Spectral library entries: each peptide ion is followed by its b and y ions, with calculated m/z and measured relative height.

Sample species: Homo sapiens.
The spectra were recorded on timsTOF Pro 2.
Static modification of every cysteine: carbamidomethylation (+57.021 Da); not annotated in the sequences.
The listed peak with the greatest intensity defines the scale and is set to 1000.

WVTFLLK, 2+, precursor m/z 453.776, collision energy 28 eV
260.197 529 = y2
286.155 357 = b2
373.281 800 = y3
520.349 1000 = y4
621.397 571 = y5
720.465 614 = y6

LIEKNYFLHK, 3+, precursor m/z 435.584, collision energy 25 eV
284.172 590 = y2
356.218 301 = b3
397.256 494 = y3
475.266 1000 = y7^2
539.788 361 = y8^2
544.324 120 = y4
596.330 133 = y9^2
598.356 337 = b5
707.388 253 = y5
821.430 301 = y6
949.525 494 = y7

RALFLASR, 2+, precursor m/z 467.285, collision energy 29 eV
333.188 758 = y3
341.230 606 = b3
446.272 909 = y4
488.298 818 = b4
593.341 455 = y5
601.382 1000 = b5
672.419 727 = b6
706.425 697 = y6
759.451 758 = b7
777.462 636 = y7